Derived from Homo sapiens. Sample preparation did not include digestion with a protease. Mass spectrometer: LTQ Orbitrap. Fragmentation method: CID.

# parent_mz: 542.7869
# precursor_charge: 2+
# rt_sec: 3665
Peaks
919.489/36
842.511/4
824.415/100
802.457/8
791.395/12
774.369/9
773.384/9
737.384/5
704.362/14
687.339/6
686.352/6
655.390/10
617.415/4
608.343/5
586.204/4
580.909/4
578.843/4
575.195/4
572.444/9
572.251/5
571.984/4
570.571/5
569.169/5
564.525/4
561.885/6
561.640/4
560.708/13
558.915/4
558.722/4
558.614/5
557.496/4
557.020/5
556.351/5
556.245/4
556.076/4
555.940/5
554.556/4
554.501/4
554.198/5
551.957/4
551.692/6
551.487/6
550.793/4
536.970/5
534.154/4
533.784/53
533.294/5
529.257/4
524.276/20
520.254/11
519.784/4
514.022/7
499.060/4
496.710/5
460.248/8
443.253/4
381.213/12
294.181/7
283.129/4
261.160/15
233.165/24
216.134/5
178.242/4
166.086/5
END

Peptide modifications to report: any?
Nope.

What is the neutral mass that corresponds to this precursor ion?
Taking the proton mass 1.00728 off the m/z and then multiplying by 2 gives 1083.559 Da.

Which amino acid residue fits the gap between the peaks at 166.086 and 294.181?
The gap comes to 128.095. The residue that fits is lysine (K), residue mass 128.095.

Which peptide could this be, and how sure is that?
#1 FLSENISKF (99%)

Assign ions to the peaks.
y1 166.086; int. SK 216.134; a2 233.165; b2 261.160; y2 294.181; y3 381.213; b8^2 460.248; precursor-H2O^2 533.784; y5 608.343; b6-H2O 686.352; b6-NH3 687.339; b6 704.362; y6 737.384; b7-H2O 773.384; b7-NH3 774.369; b7 791.395; y7 824.415; b8 919.489

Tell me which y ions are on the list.
y1, y2, y3, y5, y6 and y7.

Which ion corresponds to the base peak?
That peak, m/z 824.415, is y7: the last 7 residues (SENISKF), charge 1+.